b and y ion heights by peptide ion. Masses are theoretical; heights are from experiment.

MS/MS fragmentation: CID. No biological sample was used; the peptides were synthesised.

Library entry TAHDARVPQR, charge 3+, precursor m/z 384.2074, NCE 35
mz:173.092 ab:3 = b2+
mz:310.151 ab:2 = b3+
mz:326.662 ab:100 = b6++
mz:363.722 ab:59 = y6++
mz:376.196 ab:7 = b7++
mz:400.230 ab:1 = y3+
mz:421.236 ab:12 = y7++
mz:425.178 ab:20 = b4+
mz:488.752 ab:2 = b9++
mz:489.765 ab:44 = y8++
mz:525.284 ab:3 = y9++

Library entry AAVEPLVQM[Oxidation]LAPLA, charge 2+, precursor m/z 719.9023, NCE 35
mz:242.150 ab:3 = b3+
mz:300.192 ab:44 = y3+
mz:371.193 ab:17 = b4+
mz:581.329 ab:4 = b6+
mz:631.348 ab:11 = y6+
mz:680.398 ab:52 = b7+
mz:759.407 ab:52 = y7+
mz:808.456 ab:10 = b8+
mz:858.475 ab:5 = y8+
mz:955.492 ab:2 = b9+
mz:1068.576 ab:42 = b10+
mz:1139.613 ab:100 = b11+
mz:1197.655 ab:10 = y11+

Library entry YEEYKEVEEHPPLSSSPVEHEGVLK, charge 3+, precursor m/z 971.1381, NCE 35
mz:293.113 ab:2 = b2+
mz:416.287 ab:3 = y4+
mz:422.156 ab:4 = b3+
mz:504.280 ab:2 = y9++
mz:545.329 ab:2 = y5+
mz:585.219 ab:4 = b4+
mz:668.788 ab:2 = b10++
mz:682.388 ab:5 = y6+
mz:691.370 ab:2 = y13++
mz:713.314 ab:2 = b5+
mz:717.315 ab:2 = b11++
mz:739.896 ab:5 = y14++
mz:765.841 ab:2 = b12++
mz:788.422 ab:100 = y15++
mz:811.431 ab:3 = y7+
mz:822.383 ab:8 = b13++
mz:842.357 ab:5 = b6+
mz:856.952 ab:7 = y16++
mz:865.899 ab:3 = b14++
mz:909.415 ab:3 = b15++
mz:910.499 ab:4 = y8+
mz:921.473 ab:13 = y17++
mz:941.425 ab:9 = b7+
mz:952.931 ab:4 = b16++
mz:985.995 ab:1 = y18++
mz:1007.552 ab:12 = y9+
mz:1035.529 ab:12 = y19++
mz:1050.992 ab:1 = b18++
mz:1070.468 ab:8 = b8+
mz:1094.584 ab:3 = y10+
mz:1100.050 ab:19 = y20++
mz:1115.513 ab:6 = b19++
mz:1164.098 ab:5 = y21++
mz:1181.616 ab:7 = y11+
mz:1184.042 ab:3 = b20++
mz:1199.510 ab:6 = b9+
mz:1245.629 ab:13 = y22++
mz:1248.564 ab:7 = b21++
mz:1268.648 ab:7 = y12+
mz:1277.074 ab:1 = b22++
mz:1310.151 ab:5 = y23++
mz:1326.609 ab:9 = b23++
mz:1336.569 ab:36 = b10+
mz:1374.672 ab:1 = y24++
mz:1381.732 ab:1 = y13+
mz:1383.151 ab:2 = b24++
mz:1478.785 ab:6 = y14+
mz:1575.838 ab:6 = y15+

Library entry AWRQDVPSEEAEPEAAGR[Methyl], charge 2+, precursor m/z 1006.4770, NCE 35
mz:388.230 ab:10 = y4+
mz:414.225 ab:8 = b3+
mz:542.283 ab:3 = b4+
mz:614.326 ab:42 = y6+
mz:657.310 ab:100 = b5+
mz:743.368 ab:3 = y7+
mz:756.379 ab:30 = b6+
mz:814.405 ab:17 = y8+
mz:848.384 ab:1 = b15++
mz:877.919 ab:6 = y16++
mz:940.464 ab:3 = b8+
mz:943.448 ab:16 = y9+
mz:970.958 ab:2 = y17++
mz:1069.506 ab:13 = b9+
mz:1072.491 ab:2 = y10+
mz:1159.523 ab:5 = y11+
mz:1198.549 ab:13 = b10+
mz:1256.575 ab:68 = y12+
mz:1269.586 ab:5 = b11+
mz:1355.644 ab:78 = y13+
mz:1398.628 ab:49 = b12+
mz:1470.671 ab:5 = y14+
mz:1598.729 ab:4 = y15+
mz:1624.724 ab:10 = b14+
mz:1695.761 ab:2 = b15+
mz:1766.798 ab:1 = b16+
mz:1823.819 ab:5 = b17+

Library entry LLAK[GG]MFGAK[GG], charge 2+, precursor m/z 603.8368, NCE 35
mz:227.175 ab:18 = b2+
mz:261.156 ab:53 = y1+
mz:268.645 ab:1 = y4++
mz:298.213 ab:8 = b3+
mz:332.193 ab:16 = y2+
mz:334.165 ab:4 = y5++
mz:336.199 ab:7 = b5++
mz:389.214 ab:47 = y3+
mz:409.733 ab:4 = b6++
mz:438.244 ab:4 = b7++
mz:455.234 ab:10 = y6++
mz:473.763 ab:10 = b8++
mz:490.753 ab:67 = y7++
mz:536.283 ab:46 = y4+
mz:540.350 ab:39 = b4+
mz:547.295 ab:100 = y8++
mz:667.323 ab:41 = y5+
mz:671.391 ab:29 = b5+
mz:818.459 ab:44 = b6+
mz:875.481 ab:17 = b7+
mz:909.461 ab:18 = y6+
mz:946.518 ab:51 = b8+
mz:980.498 ab:47 = y7+
mz:1093.582 ab:2 = y8+

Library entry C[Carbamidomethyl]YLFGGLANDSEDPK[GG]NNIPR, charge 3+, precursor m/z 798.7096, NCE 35
mz:272.172 ab:25 = y2+
mz:307.174 ab:2 = y5++
mz:324.101 ab:25 = b2+
mz:385.256 ab:6 = y3+
mz:428.243 ab:2 = y6++
mz:437.185 ab:76 = b3+
mz:476.770 ab:77 = y7++
mz:499.299 ab:9 = y4+
mz:534.283 ab:12 = y8++
mz:584.254 ab:17 = b4+
mz:598.805 ab:3 = y9++
mz:613.342 ab:19 = y5+
mz:641.275 ab:6 = b5+
mz:642.321 ab:13 = y10++
mz:698.297 ab:4 = b6+
mz:699.834 ab:6 = y11++
mz:756.856 ab:26 = y12++
mz:811.381 ab:6 = b7+
mz:848.916 ab:9 = y14++
mz:855.480 ab:4 = y6+
mz:877.427 ab:39 = y15++
mz:882.418 ab:9 = b8+
mz:891.394 ab:3 = b15++
mz:905.938 ab:74 = y16++
mz:948.415 ab:3 = b16++
mz:952.532 ab:40 = y7+
mz:979.472 ab:100 = y17++
mz:996.461 ab:5 = b9+
mz:1005.437 ab:1 = b17++
mz:1036.014 ab:61 = y18++
mz:1061.979 ab:9 = b18++
mz:1067.559 ab:11 = y8+
mz:1110.505 ab:4 = b19++
mz:1111.488 ab:5 = b10+
mz:1117.545 ab:3 = y19++
mz:1196.602 ab:2 = y9+
mz:1198.520 ab:4 = b11+
mz:1283.634 ab:6 = y10+
mz:1327.562 ab:3 = b12+
mz:1398.661 ab:2 = y11+
mz:1442.589 ab:11 = b13+
mz:1512.704 ab:2 = y12+
mz:1539.642 ab:5 = b14+

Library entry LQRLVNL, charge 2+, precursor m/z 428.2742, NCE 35
mz:132.102 ab:4 = y1+
mz:242.150 ab:13 = b2+
mz:246.145 ab:47 = y2+
mz:305.705 ab:5 = b5++
mz:345.213 ab:14 = y3+
mz:362.727 ab:57 = b6++
mz:371.732 ab:8 = y6++
mz:398.251 ab:11 = b3+
mz:458.297 ab:4 = y4+
mz:511.335 ab:15 = b4+
mz:610.404 ab:100 = b5+
mz:614.398 ab:34 = y5+
mz:724.446 ab:25 = b6+
mz:742.457 ab:11 = y6+

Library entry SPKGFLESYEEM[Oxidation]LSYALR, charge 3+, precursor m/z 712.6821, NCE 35
mz:259.142 ab:2 = b5++
mz:288.203 ab:18 = y2+
mz:305.171 ab:2 = y5++
mz:313.187 ab:3 = b3+
mz:315.684 ab:1 = b6++
mz:359.240 ab:27 = y3+
mz:361.713 ab:4 = y6++
mz:370.208 ab:2 = b4+
mz:380.205 ab:7 = b7++
mz:423.721 ab:3 = b8++
mz:435.231 ab:9 = y7++
mz:499.752 ab:6 = y8++
mz:505.253 ab:5 = b9++
mz:517.277 ab:6 = b5+
mz:522.303 ab:58 = y4+
mz:564.274 ab:12 = y9++
mz:569.774 ab:24 = b10++
mz:609.336 ab:100 = y5+
mz:630.361 ab:17 = b6+
mz:634.296 ab:24 = b11++
mz:645.805 ab:14 = y10++
mz:689.321 ab:12 = y11++
mz:722.420 ab:36 = y6+
mz:753.843 ab:3 = y12++
mz:759.404 ab:24 = b7+
mz:764.355 ab:55 = b13++
mz:807.871 ab:32 = b14++
mz:810.385 ab:5 = y13++
mz:846.436 ab:18 = b8+
mz:869.455 ab:28 = y7+
mz:883.919 ab:4 = y14++
mz:889.403 ab:31 = b15++
mz:912.430 ab:7 = y15++
mz:924.922 ab:30 = b16++
mz:981.464 ab:61 = b17++
mz:998.498 ab:31 = y8+
mz:1009.499 ab:16 = b9+
mz:1025.004 ab:2 = y17++
mz:1127.540 ab:17 = y9+
mz:1138.542 ab:12 = b10+
mz:1267.584 ab:7 = b11+

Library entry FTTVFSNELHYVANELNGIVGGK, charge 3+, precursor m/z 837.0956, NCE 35
mz:237.158 ab:1 = y5++
mz:249.123 ab:2 = b2+
mz:261.156 ab:7 = y3+
mz:265.668 ab:2 = y6++
mz:322.690 ab:1 = y7++
mz:350.171 ab:4 = b3+
mz:360.224 ab:13 = y4+
mz:379.232 ab:1 = y8++
mz:449.239 ab:7 = b4+
mz:473.308 ab:6 = y5+
mz:500.775 ab:7 = y10++
mz:530.330 ab:22 = y6+
mz:536.293 ab:6 = y11++
mz:588.788 ab:4 = b10++
mz:596.308 ab:4 = b5+
mz:644.373 ab:57 = y7+
mz:667.359 ab:12 = y13++
mz:670.320 ab:22 = b11++
mz:683.340 ab:4 = b6+
mz:719.854 ab:19 = b12++
mz:735.889 ab:10 = y14++
mz:755.372 ab:22 = b13++
mz:757.457 ab:52 = y8+
mz:792.431 ab:23 = y15++
mz:797.383 ab:3 = b7+
mz:812.394 ab:30 = b14++
mz:856.952 ab:5 = y16++
mz:876.915 ab:64 = b15++
mz:886.499 ab:19 = y9+
mz:913.973 ab:20 = y17++
mz:926.425 ab:4 = b8+
mz:933.457 ab:23 = b16++
mz:957.489 ab:22 = y18++
mz:990.479 ab:39 = b17++
mz:1000.542 ab:40 = y10+
mz:1018.989 ab:22 = b18++
mz:1031.024 ab:100 = y19++
mz:1039.510 ab:9 = b9+
mz:1071.579 ab:41 = y11+
mz:1075.531 ab:38 = b19++
mz:1080.558 ab:17 = y20++
mz:1125.066 ab:50 = b20++
mz:1131.082 ab:72 = y21++
mz:1153.576 ab:11 = b21++
mz:1170.648 ab:10 = y12+
mz:1176.568 ab:4 = b10+
mz:1181.605 ab:13 = y22++
mz:1333.711 ab:3 = y13+
mz:1339.632 ab:5 = b11+
mz:1438.700 ab:8 = b12+
mz:1470.770 ab:2 = y14+
mz:1509.737 ab:7 = b13+
mz:1623.780 ab:3 = b14+

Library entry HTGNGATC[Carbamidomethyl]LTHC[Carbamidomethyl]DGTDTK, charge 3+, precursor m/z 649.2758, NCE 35
mz:239.114 ab:8 = b2+
mz:248.160 ab:28 = y2+
mz:363.187 ab:3 = y3+
mz:398.661 ab:2 = y7++
mz:400.161 ab:1 = b8++
mz:410.178 ab:1 = b4+
mz:467.200 ab:9 = b5+
mz:507.227 ab:2 = b10++
mz:517.714 ab:4 = y9++
mz:521.257 ab:15 = y5+
mz:538.237 ab:2 = b6+
mz:574.256 ab:3 = y10++
mz:575.757 ab:5 = b11++
mz:636.284 ab:5 = y6+
mz:639.284 ab:5 = b7+
mz:704.795 ab:16 = y12++
mz:713.285 ab:13 = b13++
mz:740.314 ab:2 = y13++
mz:741.796 ab:2 = b14++
mz:768.825 ab:5 = y14++
mz:792.320 ab:3 = b15++
mz:796.314 ab:12 = y7+
mz:799.315 ab:3 = b8+
mz:825.846 ab:6 = y15++
mz:849.833 ab:100 = b16++
mz:854.357 ab:40 = y16++
mz:900.357 ab:10 = b17++
mz:904.881 ab:37 = y17++
mz:912.399 ab:4 = b9+
mz:933.373 ab:10 = y8+
mz:1013.447 ab:3 = b10+
mz:1034.421 ab:6 = y9+
mz:1150.506 ab:2 = b11+

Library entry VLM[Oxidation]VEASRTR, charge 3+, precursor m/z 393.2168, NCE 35
mz:213.160 ab:13 = b2+
mz:295.672 ab:3 = y5++
mz:360.195 ab:18 = b3+
mz:409.728 ab:24 = y7++
mz:451.742 ab:11 = b8++
mz:483.245 ab:100 = y8++
mz:502.266 ab:2 = b9++
mz:539.787 ab:33 = y9++
mz:590.337 ab:2 = y5+

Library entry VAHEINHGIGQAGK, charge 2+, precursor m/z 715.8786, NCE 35
mz:275.171 ab:6 = y3+
mz:308.172 ab:11 = b3+
mz:403.230 ab:1 = y4+
mz:429.714 ab:2 = b8++
mz:437.214 ab:16 = b4+
mz:460.251 ab:21 = y5+
mz:486.257 ab:1 = b9++
mz:514.767 ab:1 = b10++
mz:550.298 ab:16 = b5+
mz:562.296 ab:5 = y11++
mz:573.336 ab:5 = y6+
mz:578.797 ab:12 = b11++
mz:614.315 ab:15 = b12++
mz:630.357 ab:100 = y7+
mz:642.826 ab:15 = b13++
mz:664.341 ab:12 = b6+
mz:666.344 ab:21 = y13++
mz:767.416 ab:20 = y8+
mz:801.400 ab:21 = b7+
mz:858.422 ab:7 = b8+
mz:881.459 ab:35 = y9+
mz:971.506 ab:26 = b9+
mz:994.543 ab:32 = y10+
mz:1028.527 ab:5 = b10+
mz:1123.585 ab:21 = y11+
mz:1156.586 ab:12 = b11+
mz:1227.623 ab:9 = b12+
mz:1260.644 ab:1 = y12+
mz:1284.644 ab:2 = b13+

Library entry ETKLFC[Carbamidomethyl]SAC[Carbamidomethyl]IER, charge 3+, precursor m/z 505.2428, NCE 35
mz:175.119 ab:3 = y1+
mz:209.126 ab:2 = y3++
mz:289.142 ab:20 = y4++
mz:304.162 ab:14 = y2+
mz:310.176 ab:3 = b5++
mz:324.660 ab:9 = y5++
mz:368.176 ab:12 = y6++
mz:390.191 ab:2 = b6++
mz:417.246 ab:28 = y3+
mz:448.192 ab:26 = y7++
mz:469.226 ab:19 = b8++
mz:521.726 ab:6 = y8++
mz:549.241 ab:3 = b9++
mz:577.276 ab:100 = y4+
mz:578.268 ab:28 = y9++
mz:605.783 ab:1 = b10++
mz:619.345 ab:3 = b5+
mz:642.315 ab:4 = y10++
mz:648.313 ab:17 = y5+
mz:670.305 ab:4 = b11++
mz:735.345 ab:23 = y6+